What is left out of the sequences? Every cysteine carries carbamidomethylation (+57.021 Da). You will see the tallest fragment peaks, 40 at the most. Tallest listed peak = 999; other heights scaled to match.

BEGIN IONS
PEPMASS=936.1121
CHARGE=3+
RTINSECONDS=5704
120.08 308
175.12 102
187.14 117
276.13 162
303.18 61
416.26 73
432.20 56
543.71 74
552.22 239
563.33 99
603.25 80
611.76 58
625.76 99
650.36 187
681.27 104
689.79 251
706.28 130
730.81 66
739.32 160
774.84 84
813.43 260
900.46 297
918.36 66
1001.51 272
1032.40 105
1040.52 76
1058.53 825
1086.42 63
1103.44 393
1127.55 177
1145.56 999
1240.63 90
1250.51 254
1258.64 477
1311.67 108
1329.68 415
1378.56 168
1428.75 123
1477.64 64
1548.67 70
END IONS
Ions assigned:
| m/z | ion |
|---|---|
| 175.12 | y1+ |
| 303.18 | y2+ |
| 416.26 | y3+ |
| 563.33 | y4+ |
| 650.36 | y5+ |
| 813.43 | y6+ |
| 900.46 | y7+ |
| 1001.51 | y8+ |
| 1058.53 | y9+ |
| 1145.56 | y10+ |
| 1258.64 | y11+ |
| 1329.68 | y12+ |
| 1428.75 | y13+ |
| 432.20 | b3+ |
| 706.28 | b5+ |
| 918.36 | b7+ |
| 1032.40 | b8+ |
| 1103.44 | b9+ |
| 552.22 | b9++ |
| 1250.51 | b10+ |
| 625.76 | b10++ |
| 1378.56 | b11+ |
| 689.79 | b11++ |
| 1477.64 | b12+ |
| 739.32 | b12++ |
| 1548.67 | b13+ |
| 774.84 | b13++ |
| 1040.52 | y9-H2O+ |
| 1127.55 | y10-H2O+ |
| 1240.63 | y11-H2O+ |
| 1311.67 | y12-H2O+ |
| 1086.42 | b9-NH3+ |
| 543.71 | b9-NH3++ |
| 681.27 | b11-NH3++ |
| 730.81 | b12-NH3++ |
| 276.13 | FQ internal |
| 120.08 | imm. F |
Shortlist:
1. FFHNCPDNAFQVALSGTSYSFLQR (very likely)
Chemical formula: C127H180N34O37S; Precursor error: +6.2 ppm; Protein: Protein RETICULATA-RELATED 4 (KIW84_073881, A0A9D4VSL0); Order taken from the database: F1-H3, N4-C5, P6-D7

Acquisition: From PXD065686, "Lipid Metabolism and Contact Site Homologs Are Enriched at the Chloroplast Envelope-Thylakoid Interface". Organism of origin: Lathyrus oleraceus. Experimental condition: material: chloroplast membrane fraction; extract: sucrose gradient membrane fraction, in-gel tryptic digest. Cleavage enzyme: trypsin. Acquisition instrument: Orbitrap Eclipse.